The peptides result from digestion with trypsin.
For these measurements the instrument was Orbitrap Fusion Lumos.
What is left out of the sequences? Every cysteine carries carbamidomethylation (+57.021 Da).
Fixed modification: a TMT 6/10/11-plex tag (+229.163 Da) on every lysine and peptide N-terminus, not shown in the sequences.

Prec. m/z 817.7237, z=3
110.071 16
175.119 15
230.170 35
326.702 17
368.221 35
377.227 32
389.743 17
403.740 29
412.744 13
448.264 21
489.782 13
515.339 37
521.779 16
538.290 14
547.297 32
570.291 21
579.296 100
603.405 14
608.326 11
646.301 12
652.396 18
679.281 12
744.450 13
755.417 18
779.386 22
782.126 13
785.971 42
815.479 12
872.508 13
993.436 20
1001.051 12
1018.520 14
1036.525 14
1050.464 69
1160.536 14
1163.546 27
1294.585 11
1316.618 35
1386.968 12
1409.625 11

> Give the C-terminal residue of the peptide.
R (arginine).

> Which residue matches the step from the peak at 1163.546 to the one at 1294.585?
Gap: 131.039 | Match: methionine (M) | Residue mass: 131.040

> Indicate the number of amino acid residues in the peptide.
Peptide length = 21 residues.

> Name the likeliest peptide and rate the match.
TAIHTAAM[Oxidation]DMLGGSGIESQCR (99%)

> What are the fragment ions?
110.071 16 immonium H
175.119 15 y1
230.170 35 whole tag
326.702 17 b4^2+
368.221 35 b5-18^2+
377.227 32 b5^2+
389.743 17 ?
403.740 29 b6-18^2+
412.744 13 b6^2+
448.264 21 b7^2+
489.782 13 ?
515.339 37 b3
521.779 16 b8^2+
538.290 14 ?
547.297 32 ?
570.291 21 b9-18^2+
579.296 100 b9^2+
603.405 14 ?
608.326 11 ?
646.301 12 ?
652.396 18 b4
679.281 12 y5
744.450 13 ?
755.417 18 ?
779.386 22 ?
782.126 13 ?
785.971 42 ?
815.479 12 ?
872.508 13 ?
993.436 20 y9
1001.051 12 ?
1018.520 14 ?
1036.525 14 ?
1050.464 69 y10
1160.536 14 ?
1163.546 27 y11
1294.585 11 y12
1316.618 35 ?
1386.968 12 ?
1409.625 11 y13

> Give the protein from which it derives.
Hydroxysteroid dehydrogenase-like protein 2 (HSDL2, A0ABI7WWQ2), residues 201 to 221.

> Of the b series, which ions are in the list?
b3, b4, b5, b6, b7, b8 and b9.

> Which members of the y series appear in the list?
y1, y5, y9, y10, y11, y12 and y13.